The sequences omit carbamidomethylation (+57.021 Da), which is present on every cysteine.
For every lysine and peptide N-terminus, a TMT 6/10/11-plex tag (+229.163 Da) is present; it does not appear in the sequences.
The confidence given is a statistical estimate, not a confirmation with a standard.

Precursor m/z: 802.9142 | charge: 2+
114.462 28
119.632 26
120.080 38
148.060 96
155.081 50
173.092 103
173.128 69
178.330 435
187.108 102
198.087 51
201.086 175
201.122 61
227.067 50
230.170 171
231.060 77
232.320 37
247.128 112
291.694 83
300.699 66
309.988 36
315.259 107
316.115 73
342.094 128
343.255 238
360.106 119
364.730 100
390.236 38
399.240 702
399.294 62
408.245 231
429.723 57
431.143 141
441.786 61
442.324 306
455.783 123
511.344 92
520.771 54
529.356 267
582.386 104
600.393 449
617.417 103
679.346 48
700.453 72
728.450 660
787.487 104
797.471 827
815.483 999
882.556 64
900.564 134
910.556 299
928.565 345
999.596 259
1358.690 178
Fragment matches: 148.060 = y1 | 247.128 = y2 | 343.255 = b1 | 442.324 = b2 | 529.356 = b3 | 600.393 = b4 | 728.450 = b5 | 815.483 = b6 | 928.565 = b7 | 999.596 = b8 | 1358.690 = b11 | 511.344 = b3-H2O | 582.386 = b4-H2O | 797.471 = b6-H2O | 910.556 = b7-H2O | 315.259 = a1 | 700.453 = a5 | 787.487 = a6 | 173.092 = internal AE-CO | 173.128 = internal SL-CO | 187.108 = internal VS | 201.086 = internal AE | 201.122 = internal SL | 231.060 = internal DD | 316.115 = internal AED | 342.094 = internal EDD-H2O | 360.106 = internal EDD | 431.143 = internal AEDD | 230.170 = tag ion
Proposed peptides:
- IVSAQSLAEDDVE, probability 0.99
Mods: only the fixed ones
Theoretical neutral mass: 1603.8144 Da
Backbone bonds with an ion: 10 of 12

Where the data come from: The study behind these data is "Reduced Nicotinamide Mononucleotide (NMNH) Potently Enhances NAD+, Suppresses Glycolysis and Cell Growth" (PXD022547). Taxonomy: Homo sapiens. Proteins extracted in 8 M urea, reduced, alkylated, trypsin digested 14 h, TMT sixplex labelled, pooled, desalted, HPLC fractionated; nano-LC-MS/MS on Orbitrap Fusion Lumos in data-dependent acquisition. Experimental condition: material: cultured cells. Digestion was done with trypsin. Spectra from Orbitrap Fusion Lumos, fragmentation method HCD.